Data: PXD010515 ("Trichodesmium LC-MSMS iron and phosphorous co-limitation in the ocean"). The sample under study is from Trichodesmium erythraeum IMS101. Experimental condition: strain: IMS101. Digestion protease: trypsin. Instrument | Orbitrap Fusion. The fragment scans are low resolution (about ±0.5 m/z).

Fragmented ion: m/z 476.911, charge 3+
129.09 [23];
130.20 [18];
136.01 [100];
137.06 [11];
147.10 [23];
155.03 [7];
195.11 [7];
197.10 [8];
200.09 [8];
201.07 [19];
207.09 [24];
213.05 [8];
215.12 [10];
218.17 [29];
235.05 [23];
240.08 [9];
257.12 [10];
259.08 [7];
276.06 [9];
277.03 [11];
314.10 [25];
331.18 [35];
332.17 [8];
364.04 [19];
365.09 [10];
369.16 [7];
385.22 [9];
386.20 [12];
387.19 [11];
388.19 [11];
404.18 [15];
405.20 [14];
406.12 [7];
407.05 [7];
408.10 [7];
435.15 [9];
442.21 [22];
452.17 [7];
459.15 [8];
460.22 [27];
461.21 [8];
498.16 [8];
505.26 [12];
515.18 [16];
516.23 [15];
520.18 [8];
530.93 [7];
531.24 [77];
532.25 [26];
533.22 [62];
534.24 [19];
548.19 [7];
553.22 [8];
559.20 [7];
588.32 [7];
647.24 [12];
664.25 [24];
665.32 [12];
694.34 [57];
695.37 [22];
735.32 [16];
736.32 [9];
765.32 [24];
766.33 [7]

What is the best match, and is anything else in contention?
  KQFEMAYAELAK	99%

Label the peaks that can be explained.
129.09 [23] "y1-H2O or b2++";
130.20 [18] "unassigned";
136.01 [100] "Imm-Y";
137.06 [11] "unassigned";
147.10 [23] "y1";
155.03 [7] "unassigned";
195.11 [7] "unassigned";
197.10 [8] "unassigned";
200.09 [8] "y2-H2O";
201.07 [19] "y2-NH3";
207.09 [24] "unassigned";
213.05 [8] "unassigned";
215.12 [10] "unassigned";
218.17 [29] "y2";
235.05 [23] "unassigned";
240.08 [9] "b2-NH3";
257.12 [10] "b2";
259.08 [7] "unassigned";
276.06 [9] "unassigned";
277.03 [11] "unassigned";
314.10 [25] "unassigned";
331.18 [35] "y3";
332.17 [8] "unassigned";
364.04 [19] "unassigned";
365.09 [10] "unassigned";
369.16 [7] "unassigned";
385.22 [9] "unassigned";
386.20 [12] "b3-H2O";
387.19 [11] "unassigned";
388.19 [11] "unassigned";
404.18 [15] "b3";
405.20 [14] "unassigned";
406.12 [7] "unassigned";
407.05 [7] "unassigned";
408.10 [7] "unassigned";
435.15 [9] "unassigned";
442.21 [22] "y4-H2O";
452.17 [7] "unassigned";
459.15 [8] "unassigned";
460.22 [27] "y4";
461.21 [8] "y4 isotope";
498.16 [8] "unassigned";
505.26 [12] "a4";
515.18 [16] "b4-H2O";
516.23 [15] "unassigned";
520.18 [8] "unassigned";
530.93 [7] "unassigned";
531.24 [77] "y5";
532.25 [26] "y5 isotope";
533.22 [62] "b4";
534.24 [19] "b4 isotope";
548.19 [7] "unassigned";
553.22 [8] "unassigned";
559.20 [7] "unassigned";
588.32 [7] "unassigned";
647.24 [12] "b5-NH3";
664.25 [24] "b5";
665.32 [12] "b5 isotope";
694.34 [57] "y6";
695.37 [22] "y6 isotope";
735.32 [16] "b6";
736.32 [9] "b6 isotope";
765.32 [24] "y7";
766.33 [7] "y7 isotope"

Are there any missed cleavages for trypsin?
1 found, after K1.

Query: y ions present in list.
y1, y2, y3, y4, y5, y6 and y7.

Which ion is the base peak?
Ion Imm-Y is the peak at m/z 136.01: the immonium ion of tyrosine.